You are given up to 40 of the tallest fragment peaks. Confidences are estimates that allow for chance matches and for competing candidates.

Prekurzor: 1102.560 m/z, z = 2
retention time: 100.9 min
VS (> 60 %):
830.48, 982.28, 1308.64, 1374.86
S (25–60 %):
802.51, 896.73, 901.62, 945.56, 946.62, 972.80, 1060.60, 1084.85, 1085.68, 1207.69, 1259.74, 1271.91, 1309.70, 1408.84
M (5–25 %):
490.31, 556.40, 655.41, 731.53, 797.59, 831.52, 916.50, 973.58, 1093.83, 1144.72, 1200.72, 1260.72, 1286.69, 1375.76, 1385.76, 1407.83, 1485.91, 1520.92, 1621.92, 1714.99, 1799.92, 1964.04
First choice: LKPEDTIVTFDN[Deamidated]GGIIGDGNK
Match probability: 98%
Formula: C96H154N24O35; Intensity explained: 71%; Bonds covered: 11 of 20; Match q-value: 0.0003; Taxon: Staphylococcus aureus; Order not shown by the fragments: L1-K2, P3-D5, G13-I16, G17-G19, N20-K21
Fragment matches: y19++ at 982.28, y9 at 830.48, y13 at 1308.64, b12 at 1374.86, y16-H2O++ at 802.51, y10 at 945.56, b11 at 1259.74, b19++ at 972.80, y13 13C at 1309.70, y11 at 1060.60, b8 at 896.73, y12 at 1207.69, y10 13C at 946.62, y14 at 1407.83, b12 13C at 1375.76, y9 13C at 831.52, y16 at 1621.92, b16 at 1714.99, parent-H2O++ at 1093.83, b11 13C at 1260.72, y15 at 1520.92, b7 at 797.59, y5 at 490.31, b10 at 1144.72

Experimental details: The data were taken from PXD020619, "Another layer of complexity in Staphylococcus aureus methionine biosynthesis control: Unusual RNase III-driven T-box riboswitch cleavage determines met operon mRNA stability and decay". Organism: Staphylococcus aureus subsp. aureus str. Newman. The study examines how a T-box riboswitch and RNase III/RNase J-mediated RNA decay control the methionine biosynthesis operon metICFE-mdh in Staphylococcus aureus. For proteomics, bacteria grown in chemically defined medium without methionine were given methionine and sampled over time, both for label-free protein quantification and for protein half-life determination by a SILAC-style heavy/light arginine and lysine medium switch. Conditions of this sample: strain: Newman; material: cells; medium: chemically defined medium without methionine; treatment: methionine addition after methionine deprivation; dose: 10 mM methionine; time: 240 min after methionine addition; method: Orbitrap Elite, label-free. Protease for the digest: trypsin. Dissociation method: CID. MS2 resolution: low (0.5 m/z tolerance).